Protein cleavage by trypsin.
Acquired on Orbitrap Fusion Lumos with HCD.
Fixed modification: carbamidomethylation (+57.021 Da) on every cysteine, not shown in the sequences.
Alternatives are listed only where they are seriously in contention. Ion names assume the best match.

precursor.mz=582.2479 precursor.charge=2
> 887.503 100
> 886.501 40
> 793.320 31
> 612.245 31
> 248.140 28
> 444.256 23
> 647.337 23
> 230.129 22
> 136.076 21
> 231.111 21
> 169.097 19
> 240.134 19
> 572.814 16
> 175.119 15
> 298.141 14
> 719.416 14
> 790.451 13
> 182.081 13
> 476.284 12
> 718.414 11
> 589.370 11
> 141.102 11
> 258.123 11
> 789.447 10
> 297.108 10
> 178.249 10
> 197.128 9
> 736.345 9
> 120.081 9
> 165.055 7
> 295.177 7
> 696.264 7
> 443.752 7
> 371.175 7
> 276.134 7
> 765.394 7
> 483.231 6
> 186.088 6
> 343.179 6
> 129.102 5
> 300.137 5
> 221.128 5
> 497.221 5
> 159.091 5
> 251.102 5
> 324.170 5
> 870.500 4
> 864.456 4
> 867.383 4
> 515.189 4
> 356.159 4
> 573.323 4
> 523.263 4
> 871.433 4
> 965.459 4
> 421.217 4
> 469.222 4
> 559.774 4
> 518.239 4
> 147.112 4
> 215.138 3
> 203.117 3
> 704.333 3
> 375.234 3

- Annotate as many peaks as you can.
  182.081 -> y1, 297.108 -> y2, 696.264 -> y7, 793.320 -> y8, 169.097 -> b2, 240.134 -> b3, 371.175 -> b4, 736.345 -> b9, 867.383 -> b10, 141.102 -> a2, 343.179 -> a4, 300.137 -> int. PAM, 497.221 -> int. PPGGGM, 515.189 -> int. PGGGMD, 136.076 -> imm. Y

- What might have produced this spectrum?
  APAMPPGGGMDY (confidence 99%)
Probable second peptide in the scan: QFPAEITISR/2 at m/z 581.32, with 175.119 -> y1, 276.134 -> b2, 375.234 -> y3, 476.284 -> y4, 589.370 -> y5, 718.414 -> y6, 789.447 -> y7, 886.501 -> y8